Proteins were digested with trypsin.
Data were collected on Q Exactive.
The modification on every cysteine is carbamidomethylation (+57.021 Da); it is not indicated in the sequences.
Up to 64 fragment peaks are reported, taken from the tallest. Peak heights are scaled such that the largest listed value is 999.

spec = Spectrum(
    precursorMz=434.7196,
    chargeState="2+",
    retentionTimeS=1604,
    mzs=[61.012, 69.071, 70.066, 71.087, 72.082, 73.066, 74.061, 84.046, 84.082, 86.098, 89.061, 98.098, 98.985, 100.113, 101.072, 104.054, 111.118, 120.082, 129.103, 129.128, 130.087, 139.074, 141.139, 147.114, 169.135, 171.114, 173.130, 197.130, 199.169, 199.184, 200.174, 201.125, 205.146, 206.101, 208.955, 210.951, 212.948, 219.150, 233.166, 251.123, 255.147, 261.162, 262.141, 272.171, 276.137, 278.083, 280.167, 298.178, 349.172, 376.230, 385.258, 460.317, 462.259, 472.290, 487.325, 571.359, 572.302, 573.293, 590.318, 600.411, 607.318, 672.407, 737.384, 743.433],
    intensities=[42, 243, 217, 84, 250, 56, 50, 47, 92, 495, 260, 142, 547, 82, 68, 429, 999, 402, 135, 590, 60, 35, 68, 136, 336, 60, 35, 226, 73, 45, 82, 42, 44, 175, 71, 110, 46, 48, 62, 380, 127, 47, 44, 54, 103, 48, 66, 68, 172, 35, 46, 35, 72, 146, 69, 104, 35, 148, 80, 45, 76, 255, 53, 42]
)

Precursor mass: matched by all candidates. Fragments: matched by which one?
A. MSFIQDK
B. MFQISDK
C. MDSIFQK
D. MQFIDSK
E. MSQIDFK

MFQISDK, candidate B. Totals of matched b and y ions: 3 for A, 6 for B, 2 for C, 4 for D and 2 for E.

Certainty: 99%
Explained peaks:
147.11 → y1
262.14 → y2
349.17 → y3
462.26 → y4
590.32 → y5
737.38 → y6
129.10 → y1-H2O
130.09 → y1-NH3
572.30 → y5-H2O
573.29 → y5-NH3
251.12 → a2
84.05 → immonium Q-NH3
84.08 → immonium K-NH3
86.10 → immonium L/I
101.07 → immonium Q
104.05 → immonium M
120.08 → immonium F